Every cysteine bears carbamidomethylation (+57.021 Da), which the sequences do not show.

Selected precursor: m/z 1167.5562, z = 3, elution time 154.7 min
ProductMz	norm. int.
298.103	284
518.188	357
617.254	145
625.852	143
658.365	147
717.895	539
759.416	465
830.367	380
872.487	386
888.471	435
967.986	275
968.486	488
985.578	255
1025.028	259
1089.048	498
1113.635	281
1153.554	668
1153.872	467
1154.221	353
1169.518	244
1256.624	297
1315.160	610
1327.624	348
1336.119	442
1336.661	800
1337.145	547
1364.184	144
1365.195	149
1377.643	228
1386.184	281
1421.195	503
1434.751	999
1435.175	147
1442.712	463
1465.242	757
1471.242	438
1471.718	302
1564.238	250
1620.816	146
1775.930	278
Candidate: (+43.01)-AMEGEVNVCYKELCGPWPSHQLLTNQLQR
Confidence: 80%
Other possibilities: AMEGEVNVCYK(+43.01)ELCGPWPSHQLLTNQLQR [5%]
The peaks do not settle the modification site.
Observed mass: 3499.647 Da
Fragment matches under the best match: y5 (658.365); y6 (759.416); y7 (872.487); y8 (985.578); y9 (1113.635); y10^2 (625.852); y12^2 (717.895); y16^2 (967.986); y18^2 (1089.048); y22^2 (1364.184); y23^2 (1421.195); y16^2 isotope (968.486)

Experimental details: The sample was prepared from Homo sapiens. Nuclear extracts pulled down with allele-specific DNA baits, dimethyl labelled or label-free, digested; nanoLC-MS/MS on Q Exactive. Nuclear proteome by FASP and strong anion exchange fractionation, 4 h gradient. Conditions of this sample: strain: LoVo. For digestion, trypsin was used. Ions fragmented via HCD.